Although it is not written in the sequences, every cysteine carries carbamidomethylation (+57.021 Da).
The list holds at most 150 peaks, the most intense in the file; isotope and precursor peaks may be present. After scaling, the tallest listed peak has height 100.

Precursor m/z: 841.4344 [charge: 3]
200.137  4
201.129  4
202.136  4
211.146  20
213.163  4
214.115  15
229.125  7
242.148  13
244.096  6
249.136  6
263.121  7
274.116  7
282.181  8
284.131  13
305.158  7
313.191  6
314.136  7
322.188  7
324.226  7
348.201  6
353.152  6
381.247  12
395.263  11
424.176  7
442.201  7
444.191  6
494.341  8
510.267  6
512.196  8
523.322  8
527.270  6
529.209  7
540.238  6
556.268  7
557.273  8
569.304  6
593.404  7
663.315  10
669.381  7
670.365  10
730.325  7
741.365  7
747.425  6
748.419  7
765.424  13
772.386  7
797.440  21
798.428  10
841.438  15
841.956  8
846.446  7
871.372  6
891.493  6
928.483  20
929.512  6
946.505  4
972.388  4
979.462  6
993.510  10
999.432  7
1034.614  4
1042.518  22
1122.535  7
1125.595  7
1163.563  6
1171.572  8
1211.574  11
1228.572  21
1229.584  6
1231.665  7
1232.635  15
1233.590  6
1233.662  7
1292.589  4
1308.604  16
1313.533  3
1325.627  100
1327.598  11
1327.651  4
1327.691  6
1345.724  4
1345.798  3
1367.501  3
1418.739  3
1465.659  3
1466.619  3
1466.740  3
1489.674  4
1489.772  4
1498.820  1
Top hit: VAVPLIAQGNAYPGENMQTFVFR (probable, 90%)
Modifications: none
Theoretical neutral mass: 2521.2788 Da
Precursor mass error: +1.0 ppm
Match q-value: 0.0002
Fragment annotation:
322.19 → y2
669.38 → y5
797.44 → y6
928.48 → y7
1042.52 → y8
1171.57 → y9
1228.57 → y10
1325.63 → y11
663.32 → y11++
593.40 → b6
1034.61 → b11
305.16 → y2-NH3
1211.57 → y10-NH3
1308.60 → y11-NH3
841.44 → p+++
313.19 → internal IAQ
523.32 → internal PLIAQ
529.21 → internal PGENM
1229.58 → y10 isotope

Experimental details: Organism(s): Oncorhynchus mykiss. Proteolytic enzyme: trypsin. Recorded on TripleTOF 5600.